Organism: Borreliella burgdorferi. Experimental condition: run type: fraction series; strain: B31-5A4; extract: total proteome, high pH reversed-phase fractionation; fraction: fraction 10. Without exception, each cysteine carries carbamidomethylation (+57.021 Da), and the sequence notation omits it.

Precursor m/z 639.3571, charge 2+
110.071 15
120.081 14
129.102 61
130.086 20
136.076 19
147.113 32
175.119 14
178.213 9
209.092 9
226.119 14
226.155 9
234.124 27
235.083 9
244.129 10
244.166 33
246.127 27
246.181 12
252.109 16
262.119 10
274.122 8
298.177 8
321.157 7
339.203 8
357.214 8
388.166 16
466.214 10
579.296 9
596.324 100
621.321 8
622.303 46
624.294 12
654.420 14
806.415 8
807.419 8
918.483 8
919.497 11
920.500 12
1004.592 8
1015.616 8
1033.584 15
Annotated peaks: y1 147.113, y2 244.166, y6 654.420, y9 1004.592, b2 274.122, b3 388.166, b5 624.294, y1-H2O 129.102, y1-NH3 130.086, y2-H2O 226.155, a2 246.127, PSL internal 298.177, imm H 110.071
Best candidate: CINVHPSLLPK [0.99]
Formula: C57H96N16O15S
Calculated monoisotopic mass: 1276.6962 Da
Bonds covered: 5 of 10
Order not fixed by the main ion series: C1-I2, V4-H5, P6-L9